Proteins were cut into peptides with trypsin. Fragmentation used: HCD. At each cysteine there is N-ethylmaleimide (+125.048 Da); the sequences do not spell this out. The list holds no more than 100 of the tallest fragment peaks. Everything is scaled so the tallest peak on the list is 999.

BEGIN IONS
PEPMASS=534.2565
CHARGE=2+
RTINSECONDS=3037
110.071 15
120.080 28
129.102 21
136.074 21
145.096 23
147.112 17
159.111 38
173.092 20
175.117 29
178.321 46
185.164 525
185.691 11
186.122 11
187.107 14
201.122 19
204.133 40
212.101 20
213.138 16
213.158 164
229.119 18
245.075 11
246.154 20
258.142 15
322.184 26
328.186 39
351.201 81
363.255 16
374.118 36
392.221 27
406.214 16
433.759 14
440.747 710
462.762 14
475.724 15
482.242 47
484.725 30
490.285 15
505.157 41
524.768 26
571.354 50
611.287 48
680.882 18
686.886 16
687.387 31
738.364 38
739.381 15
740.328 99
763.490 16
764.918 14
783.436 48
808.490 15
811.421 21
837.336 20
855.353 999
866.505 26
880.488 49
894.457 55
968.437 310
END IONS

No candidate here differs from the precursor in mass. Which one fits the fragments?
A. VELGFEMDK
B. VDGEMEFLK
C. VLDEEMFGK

C, which is VLDEEMFGK.

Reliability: 0.99
Peak assignments:
120.080	imm F
129.102	y(1)-H2O+
147.112	y(1)+
185.164	a(2)+
186.122	y(2)-H2O+
187.107	y(2)-NH3+
201.122	internal LD-CO
204.133	y(2)+
213.158	b(2)+
229.119	internal LD
245.075	internal DE
328.186	b(3)+
351.201	y(3)+
374.118	internal DEE
475.724	y(8)-H2O++
482.242	y(4)+
484.725	y(8)++
505.157	internal DEEM
611.287	y(5)+
740.328	y(6)+
837.336	y(7)-H2O+
855.353	y(7)+
968.437	y(8)+